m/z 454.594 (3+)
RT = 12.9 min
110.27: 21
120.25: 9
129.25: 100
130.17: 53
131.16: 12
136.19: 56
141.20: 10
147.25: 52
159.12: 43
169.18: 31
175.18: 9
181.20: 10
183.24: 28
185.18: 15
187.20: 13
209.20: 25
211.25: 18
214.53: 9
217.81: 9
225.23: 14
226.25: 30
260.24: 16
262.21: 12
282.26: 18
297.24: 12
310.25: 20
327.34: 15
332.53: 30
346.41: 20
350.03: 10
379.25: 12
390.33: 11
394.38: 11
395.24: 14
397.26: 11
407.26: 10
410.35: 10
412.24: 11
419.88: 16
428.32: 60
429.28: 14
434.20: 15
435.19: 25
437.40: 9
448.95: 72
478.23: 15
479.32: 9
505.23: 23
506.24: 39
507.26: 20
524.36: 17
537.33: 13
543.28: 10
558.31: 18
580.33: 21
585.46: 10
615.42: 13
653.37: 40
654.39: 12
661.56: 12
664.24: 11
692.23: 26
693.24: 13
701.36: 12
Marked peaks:
* 147.25 = y1 +K
* 260.24 = y2 +I
* 428.32 = y4 +PA
* 653.37 = y6 +PK
* 327.34 = y6²⁺
* 524.36 = y9²⁺ +HAW
* 262.21 = b5²⁺
* 129.25 = y1-H2O
* 434.20 = b4-H2O
* 505.23 = b5-H2O
* 506.24 = b5-NH3
* 448.95 = p-H2O³⁺
* 110.27 = immonium H
* 159.12 = immonium W
* 429.28 = y4 13C
* 654.39 = y6 13C
Call: QSVHAWPKPAIK
Reliability: 99%
Monoisotopic mass: 1360.7616 Da
Intensity explained: 41%
Organism: Drosophila melanogaster

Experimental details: Species in the dataset: Drosophila melanogaster and Homo sapiens. The proteins underwent trypsin digestion. Spectrometer: Orbitrap Fusion. Fragment m/z values are accurate only to about 0.5.